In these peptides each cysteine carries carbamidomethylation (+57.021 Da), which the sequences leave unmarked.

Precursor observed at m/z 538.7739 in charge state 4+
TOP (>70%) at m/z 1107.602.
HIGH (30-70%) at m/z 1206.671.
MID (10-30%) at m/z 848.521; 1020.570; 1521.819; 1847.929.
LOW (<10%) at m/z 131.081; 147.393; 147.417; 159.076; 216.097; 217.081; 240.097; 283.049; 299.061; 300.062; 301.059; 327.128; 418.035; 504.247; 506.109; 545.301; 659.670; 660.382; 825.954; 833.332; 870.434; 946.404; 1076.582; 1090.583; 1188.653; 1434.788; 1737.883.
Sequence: ASQQSESDLVSGDHLGLRPR
Probability correct: 90%
Calculated mass: 2151.0669 Da; Cleavages seen: 9 of 19; Taxon: Trichoplusia ni; Observed mass: 2151.066 Da
Peak annotations:
* 131.081 = a2
* 159.076 = b2
* 216.097 = SQ internal
* 217.081 = SE internal
* 545.301 = y10-H2O^2
* 660.382 = y12^2
* 833.332 = b8
* 848.521 = y7
* 946.404 = b9
* 1020.570 = y9
* 1090.583 = y10-NH3
* 1107.602 = y10
* 1188.653 = y11-H2O
* 1206.671 = y11
* 1434.788 = y13
* 1521.819 = y14
* 1737.883 = y16
* 1847.929 = y17-H2O

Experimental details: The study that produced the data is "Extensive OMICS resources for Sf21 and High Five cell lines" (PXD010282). Organisms in this study: Spodoptera frugiperda and Trichoplusia ni. Conditions of this sample: strain: High Five; material: cells; extract: tryptic peptides, high pH reversed-phase prefractionated; method: MaxQuant Andromeda peak list, HCD FTMS. Proteins were subjected to digestion with trypsin. Processing: isotope clusters collapsed and converted to charge 1; other peaks left as measured.